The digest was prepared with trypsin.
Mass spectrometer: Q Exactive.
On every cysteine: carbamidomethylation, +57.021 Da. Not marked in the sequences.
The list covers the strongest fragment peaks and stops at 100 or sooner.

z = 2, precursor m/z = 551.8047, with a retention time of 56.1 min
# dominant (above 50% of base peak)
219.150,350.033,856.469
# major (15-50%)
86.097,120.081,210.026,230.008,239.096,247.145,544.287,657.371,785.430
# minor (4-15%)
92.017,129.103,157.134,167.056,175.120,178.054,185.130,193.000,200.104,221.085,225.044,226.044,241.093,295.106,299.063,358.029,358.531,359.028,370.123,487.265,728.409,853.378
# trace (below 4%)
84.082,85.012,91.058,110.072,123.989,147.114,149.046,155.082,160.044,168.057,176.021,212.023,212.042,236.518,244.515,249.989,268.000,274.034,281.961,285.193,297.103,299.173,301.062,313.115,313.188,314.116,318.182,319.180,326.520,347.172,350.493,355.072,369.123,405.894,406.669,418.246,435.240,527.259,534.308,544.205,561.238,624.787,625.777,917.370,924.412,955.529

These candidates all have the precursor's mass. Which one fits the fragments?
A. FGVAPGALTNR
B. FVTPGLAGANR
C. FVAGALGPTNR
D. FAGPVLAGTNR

Pick C, FVAGALGPTNR. b and y ions matched in the spectrum: 3 for A, 4 for B, 10 for C and 2 for D.

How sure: 90%
Other possibilities: FVAGAIGPTNR (10%)
Marked peaks (top candidate): 175.120: y1 | 487.265: y4 | 544.287: y5 | 657.371: y6 | 728.409: y7 | 785.430: y8 | 856.469: y9 | 955.529: y10 | 247.145: b2 | 318.182: b3 | 527.259: y5-NH3 | 219.150: a2 | 155.082: internal GP | 157.134: internal AL-CO | 185.130: internal AL | 200.104: internal AGA | 299.173: internal VAGA | 313.188: internal AGAL | 86.097: immonium L/I | 120.081: immonium F